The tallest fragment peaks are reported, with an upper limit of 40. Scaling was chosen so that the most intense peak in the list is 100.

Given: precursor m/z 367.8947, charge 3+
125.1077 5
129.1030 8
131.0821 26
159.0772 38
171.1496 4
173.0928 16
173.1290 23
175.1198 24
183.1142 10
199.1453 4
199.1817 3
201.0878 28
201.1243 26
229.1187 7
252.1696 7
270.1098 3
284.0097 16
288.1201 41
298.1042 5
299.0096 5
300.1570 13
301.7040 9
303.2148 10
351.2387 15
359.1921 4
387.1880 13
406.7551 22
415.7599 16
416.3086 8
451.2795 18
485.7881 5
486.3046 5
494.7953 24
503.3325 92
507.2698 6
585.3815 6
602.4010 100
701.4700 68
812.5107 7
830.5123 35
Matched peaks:
175.1198 → y1
303.2148 → y2
503.3325 → y4
252.1696 → y4^2+
602.4010 → y5
301.7040 → y5^2+
701.4700 → y6
351.2387 → y6^2+
830.5123 → y7
415.7599 → y7^2+
451.2795 → y8^2+
494.7953 → y9^2+
201.1243 → b2
486.3046 → y4-17
406.7551 → y7-18^2+
485.7881 → y9-18^2+
183.1142 → b2-18
173.1290 → a2
131.0821 → internal-SA-28
159.0772 → internal-SA
171.1496 → internal-VV-28
173.0928 → internal-AE-28
199.1453 → internal-VV
201.0878 → internal-AE
229.1187 → internal-EV
270.1098 → internal-SAE-18
288.1201 → internal-SAE
300.1570 → internal-AEV
387.1880 → internal-SAEV
Peptide call: LSAEVVSLKR (0.99)
Modified residues: none | Theoretical neutral mass: 1100.6554 Da | Explained intensity: 91% | Bond coverage: 8 of 9 | From protein: Nuclear factor interleukin-3-regulated protein (NFIL3, Q16649) | Protein positions: 440-449 | Observed mass: 1100.662 Da

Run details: Sample: Homo sapiens. The fragmentation method was HCD.